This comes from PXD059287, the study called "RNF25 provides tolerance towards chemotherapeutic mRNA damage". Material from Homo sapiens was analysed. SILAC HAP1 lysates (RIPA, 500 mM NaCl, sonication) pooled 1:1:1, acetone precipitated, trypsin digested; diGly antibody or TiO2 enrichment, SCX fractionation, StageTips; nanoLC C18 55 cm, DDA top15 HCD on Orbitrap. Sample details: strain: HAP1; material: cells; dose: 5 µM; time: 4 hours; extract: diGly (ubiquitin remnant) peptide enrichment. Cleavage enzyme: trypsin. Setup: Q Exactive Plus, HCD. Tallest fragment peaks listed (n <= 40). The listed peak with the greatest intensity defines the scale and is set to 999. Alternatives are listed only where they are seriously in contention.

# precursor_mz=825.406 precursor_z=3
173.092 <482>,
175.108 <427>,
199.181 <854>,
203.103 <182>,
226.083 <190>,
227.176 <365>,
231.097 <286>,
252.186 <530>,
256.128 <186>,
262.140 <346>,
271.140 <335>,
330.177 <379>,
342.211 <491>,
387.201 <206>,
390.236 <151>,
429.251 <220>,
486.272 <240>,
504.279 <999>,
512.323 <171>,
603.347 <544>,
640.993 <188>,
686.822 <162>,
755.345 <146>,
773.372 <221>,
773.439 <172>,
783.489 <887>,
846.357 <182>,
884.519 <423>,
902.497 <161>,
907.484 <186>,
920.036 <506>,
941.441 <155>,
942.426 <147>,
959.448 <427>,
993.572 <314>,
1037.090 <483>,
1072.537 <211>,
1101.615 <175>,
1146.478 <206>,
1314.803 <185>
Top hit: LLDSESQWLENGAEEGIVK[+114.0429]SGV - 0.90
Mods: a diglycine remnant of ubiquitin on K19
Elemental formula: C106H168N28O40
Calculated mass: 2473.1973 Da
Bond coverage: 9 of 21
Source protein: Isoform 3 of Palmitoyltransferase ZDHHC20 (ZDHHC20, Q5W0Z9-3)
Position in protein: 333-354
Measured neutral mass: 2473.196 Da
Order not shown by the fragments: D3-Q7, E10-E14, E15-I17, G21-V22
Peak assignments:
y2: 175.108
a2: 199.181
b2: 227.176
y3: 262.140
K[+114.0429]S internal: 330.177
VK[+114.0429] internal: 342.211
K[+114.0429]SG internal: 387.201
y4-H2O: 486.272
y4: 504.279
GIVK[+114.0429] internal: 512.323
y5: 603.347
b7: 773.372
y8: 902.497
b8-H2O: 941.441
b8-NH3: 942.426
b8: 959.448
b9: 1072.537